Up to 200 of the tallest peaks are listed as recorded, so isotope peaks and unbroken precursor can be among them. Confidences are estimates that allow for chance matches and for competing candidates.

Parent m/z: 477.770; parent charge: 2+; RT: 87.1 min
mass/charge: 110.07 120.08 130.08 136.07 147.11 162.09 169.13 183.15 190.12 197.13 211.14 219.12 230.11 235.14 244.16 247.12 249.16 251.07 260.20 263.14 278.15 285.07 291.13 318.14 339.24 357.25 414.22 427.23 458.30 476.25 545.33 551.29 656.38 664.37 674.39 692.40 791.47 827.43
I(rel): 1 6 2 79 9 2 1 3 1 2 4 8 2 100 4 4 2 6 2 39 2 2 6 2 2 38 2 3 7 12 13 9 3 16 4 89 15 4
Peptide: YVFSTPLK (secure)
Mods: none; Formula: C47H71N9O12; Explained intensity: 80%; Cleavages seen: 6 of 7; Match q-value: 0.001
Labelled peaks: 120.08 -> immonium F | 136.07 -> immonium Y | 183.15 -> internal-PL-CO | 211.14 -> internal-PL | 235.14 -> a2+ | 260.20 -> y2+ | 263.14 -> b2+ | 339.24 -> y3-H2O+ | 357.25 -> y3+ | 458.30 -> y4+ | 545.33 -> y5+ | 674.39 -> y6-H2O+ | 692.40 -> y6+ | 791.47 -> y7+

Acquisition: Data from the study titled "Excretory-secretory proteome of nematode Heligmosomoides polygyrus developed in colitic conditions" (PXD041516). Source species: Heligmosomoides polygyrus bakeri. Experimental condition: material: excretory-secretory products; time: L4 stage (6 days post infection). Digest: trypsin. Source instrument: LTQ Orbitrap Elite.